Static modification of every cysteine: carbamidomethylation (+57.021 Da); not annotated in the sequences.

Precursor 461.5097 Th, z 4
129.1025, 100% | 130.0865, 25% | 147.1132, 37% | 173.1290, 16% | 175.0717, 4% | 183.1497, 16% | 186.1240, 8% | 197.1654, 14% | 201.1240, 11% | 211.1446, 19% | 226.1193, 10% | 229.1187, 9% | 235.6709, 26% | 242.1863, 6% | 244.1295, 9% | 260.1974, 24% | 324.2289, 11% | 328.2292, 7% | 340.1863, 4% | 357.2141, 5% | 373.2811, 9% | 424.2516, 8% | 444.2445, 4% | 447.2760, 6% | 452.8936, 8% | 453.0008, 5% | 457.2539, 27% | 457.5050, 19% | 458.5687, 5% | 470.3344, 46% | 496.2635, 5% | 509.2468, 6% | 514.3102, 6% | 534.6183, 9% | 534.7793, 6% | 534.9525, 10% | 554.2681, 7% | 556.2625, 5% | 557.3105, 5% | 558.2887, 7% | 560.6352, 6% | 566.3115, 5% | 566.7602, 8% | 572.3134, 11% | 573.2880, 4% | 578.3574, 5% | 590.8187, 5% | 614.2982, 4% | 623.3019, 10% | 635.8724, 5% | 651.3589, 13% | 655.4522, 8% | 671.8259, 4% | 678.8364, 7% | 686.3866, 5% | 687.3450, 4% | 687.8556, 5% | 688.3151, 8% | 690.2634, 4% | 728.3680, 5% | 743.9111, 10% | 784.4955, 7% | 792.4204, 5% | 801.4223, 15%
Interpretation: KLDSEDKDKEGKPLLK (prob. 99%)
Mods: none
Chemical formula: C80H139N21O28
Theoretical neutral mass: 1842.0098 Da
Precursor error: -0.1 ppm
Cleavages seen: 14 of 15
From protein: Elongation factor 2 (EEF2, P13639)
Position in protein: 322-337
Protein's organism: Homo sapiens
Order not fixed by the main ion series: D8-K9
Peaks accounted for: 147.1132 (y1); 260.1974 (y2); 373.2811 (y3); 470.3344 (y4); 235.6709 (y4^2); 655.4522 (y6); 328.2292 (y6^2); 784.4955 (y7); 514.3102 (y9^2); 578.3574 (y10^2); 635.8724 (y11^2); 424.2516 (y11^3); 743.9111 (y13^2); 801.4223 (y14^2); 534.6183 (y14^3); 572.3134 (y15^3); 242.1863 (b2); 357.2141 (b3); 444.2445 (b4); 573.2880 (b5); 688.3151 (b6); 623.3019 (b11^2); 687.3450 (b12^2); 458.5687 (b12^3); 792.4204 (b14^2); 566.3115 (b15^3); 129.1025 (y1-H2O); 130.0865 (y1-NH3); 340.1863 (b3-NH3); 556.2625 (b5-NH3); 614.2982 (b11-H2O^2); 678.8364 (b12-NH3^2); 457.2539 (precursor-NH3^4); 183.1497 (internal PL-CO); 186.1240 (internal GK); 201.1240 (internal LD-CO); 211.1446 (internal PL); 229.1187 (internal LD); 244.1295 (internal DK); 324.2289 (internal PLL); 457.5050 (precursor-NH3^4 13C); 534.9525 (y14^3 13C)

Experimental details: The biological material was derived from Homo sapiens. The sample: clinical group: histologically normal; time: fetal; material: liver; extract: basic reversed-phase peptide fractionation; method: basic reversed-phase fractionation, LTQ Orbitrap Elite; fraction: 11. Frag. method: HCD.